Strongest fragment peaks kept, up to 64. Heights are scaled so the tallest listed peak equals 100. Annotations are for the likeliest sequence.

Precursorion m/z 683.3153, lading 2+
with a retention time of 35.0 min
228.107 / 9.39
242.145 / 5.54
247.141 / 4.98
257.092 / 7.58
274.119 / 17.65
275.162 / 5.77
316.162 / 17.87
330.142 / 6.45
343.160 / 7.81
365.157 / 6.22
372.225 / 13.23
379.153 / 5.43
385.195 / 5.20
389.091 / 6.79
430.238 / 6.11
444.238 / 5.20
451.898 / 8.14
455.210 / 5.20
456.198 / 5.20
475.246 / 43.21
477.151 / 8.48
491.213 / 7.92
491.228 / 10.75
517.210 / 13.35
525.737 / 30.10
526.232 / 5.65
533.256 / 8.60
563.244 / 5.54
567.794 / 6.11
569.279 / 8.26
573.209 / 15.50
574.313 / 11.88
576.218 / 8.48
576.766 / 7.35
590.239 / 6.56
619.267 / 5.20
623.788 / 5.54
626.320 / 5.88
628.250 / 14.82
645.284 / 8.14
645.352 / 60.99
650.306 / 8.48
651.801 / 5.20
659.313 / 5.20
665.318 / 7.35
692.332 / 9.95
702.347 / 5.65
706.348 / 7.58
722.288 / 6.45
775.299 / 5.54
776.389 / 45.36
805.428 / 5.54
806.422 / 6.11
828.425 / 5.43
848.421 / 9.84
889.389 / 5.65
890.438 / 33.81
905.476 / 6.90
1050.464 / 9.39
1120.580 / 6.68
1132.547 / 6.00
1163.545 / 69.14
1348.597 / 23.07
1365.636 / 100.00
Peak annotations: 475.246 is y5, 574.313 is y6 +V, 645.352 is y7 +A, 776.389 is y8 +M, 890.438 is y9 +N, 1050.464 is y10 +C[+57.0215], 525.737 is y10++, 1163.545 is y11 +L, 316.162 is b3 +MAL, 590.239 is b5 +C[+57.0215]N, 573.209 is b5-NH3, 775.299 is b7-NH3
Top hit: MALC[+57.0215]NMAVEAGAK (0.99)
Mods: carbamidomethylation on C4
Formula: C55H96N16O18S3
Monoisotopic mass: 1364.6251 Da
Mass error: -6.6 ppm
Matched intensity: 41%
Backbone bonds with an ion: 7 of 12

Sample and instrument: Proteins were cut into peptides with trypsin.